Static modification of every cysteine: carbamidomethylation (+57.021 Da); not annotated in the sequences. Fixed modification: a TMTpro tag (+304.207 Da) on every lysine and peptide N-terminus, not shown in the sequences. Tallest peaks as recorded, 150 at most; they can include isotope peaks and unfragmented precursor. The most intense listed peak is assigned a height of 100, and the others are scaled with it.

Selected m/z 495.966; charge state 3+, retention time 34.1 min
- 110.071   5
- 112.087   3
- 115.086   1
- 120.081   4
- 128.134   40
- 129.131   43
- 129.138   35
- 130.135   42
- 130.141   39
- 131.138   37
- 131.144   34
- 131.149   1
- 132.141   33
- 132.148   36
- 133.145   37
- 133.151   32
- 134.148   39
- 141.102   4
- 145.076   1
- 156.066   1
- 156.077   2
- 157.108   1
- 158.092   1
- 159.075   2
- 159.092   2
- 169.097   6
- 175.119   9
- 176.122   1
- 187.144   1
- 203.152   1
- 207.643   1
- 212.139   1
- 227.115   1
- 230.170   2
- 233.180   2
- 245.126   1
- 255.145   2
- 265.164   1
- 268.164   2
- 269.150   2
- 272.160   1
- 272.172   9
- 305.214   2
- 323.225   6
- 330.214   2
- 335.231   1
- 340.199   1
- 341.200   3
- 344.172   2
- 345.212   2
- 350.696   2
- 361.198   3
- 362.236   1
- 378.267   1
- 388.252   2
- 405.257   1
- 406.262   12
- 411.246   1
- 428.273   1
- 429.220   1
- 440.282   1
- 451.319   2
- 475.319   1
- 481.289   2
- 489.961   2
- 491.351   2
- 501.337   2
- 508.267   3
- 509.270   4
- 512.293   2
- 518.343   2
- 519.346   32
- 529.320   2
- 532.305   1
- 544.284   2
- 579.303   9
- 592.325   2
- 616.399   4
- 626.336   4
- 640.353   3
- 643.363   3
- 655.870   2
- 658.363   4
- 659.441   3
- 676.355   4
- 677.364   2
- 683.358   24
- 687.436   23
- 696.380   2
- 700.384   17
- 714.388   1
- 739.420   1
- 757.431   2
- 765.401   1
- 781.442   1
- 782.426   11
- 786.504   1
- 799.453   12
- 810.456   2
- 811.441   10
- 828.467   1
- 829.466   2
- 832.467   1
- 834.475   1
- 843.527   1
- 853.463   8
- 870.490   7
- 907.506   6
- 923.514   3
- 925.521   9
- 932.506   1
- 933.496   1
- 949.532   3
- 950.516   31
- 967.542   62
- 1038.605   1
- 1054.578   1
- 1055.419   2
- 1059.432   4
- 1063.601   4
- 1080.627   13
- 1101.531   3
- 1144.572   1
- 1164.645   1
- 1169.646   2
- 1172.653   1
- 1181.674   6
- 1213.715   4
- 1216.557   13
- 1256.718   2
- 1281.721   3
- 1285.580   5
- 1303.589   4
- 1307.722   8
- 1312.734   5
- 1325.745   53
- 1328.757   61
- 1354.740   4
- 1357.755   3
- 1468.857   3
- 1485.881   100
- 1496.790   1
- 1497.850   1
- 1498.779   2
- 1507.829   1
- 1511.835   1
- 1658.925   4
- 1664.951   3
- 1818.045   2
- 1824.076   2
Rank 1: TLPAVGNTRPR, probability 99%
Theoretical neutral mass: 1484.8748 Da
Explained intensity: 72%
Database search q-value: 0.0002
Protein: Dendrin (Ddn, P50617)
Protein positions: 657-667
Observed mass: 1484.876 Da
Peaks accounted for:
ion	m/z
immonium R-NH3	112.087
reporter	128.134
reporter	129.131
reporter	129.138
reporter	130.135
reporter	130.141
reporter	131.138
reporter	131.144
reporter	131.149
reporter	132.141
reporter	132.148
reporter	133.145
reporter	133.151
reporter	134.148
int. PA-CO	141.102
y1-H2O+	157.108
y1-NH3+	158.092
int. PA	169.097
y1+	175.119
y1+ 13C	176.122
y2-NH3+	255.145
y4++	265.164
int. PAV	268.164
y2+	272.172
intact tag	305.214
y6++	350.696
a1+	378.267
b1+	406.262
y3-NH3+	411.246
y3+	428.273
int. GNTR	429.220
p-H2O+++	489.961
a2+	491.351
b2-H2O+	501.337
y4-NH3+	512.293
b2+	519.346
y4+	529.320
y10-NH3++	532.305
b3+	616.399
y5-NH3+	626.336
y5+	643.363
a4+	659.441
y6-NH3+	683.358
b4+	687.436
y6+	700.384
y7-H2O+	781.442
y7-NH3+	782.426
b5+	786.504
y7+	799.453
b6+	843.527
y8-NH3+	853.463
y8+	870.490
y9-H2O+	949.532
y9-NH3+	950.516
y9+	967.542
y10-NH3+	1063.601
y10+	1080.627
p+	1485.881

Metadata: The sample is from Rattus norvegicus. Recorded for this sample: material: hippocampus; time: aged (70 weeks old at start); tmt mix: ethanol gavage and water gavage rats; fraction: 10. The proteins had been digested by trypsin. MS/MS acquired on Q Exactive HF.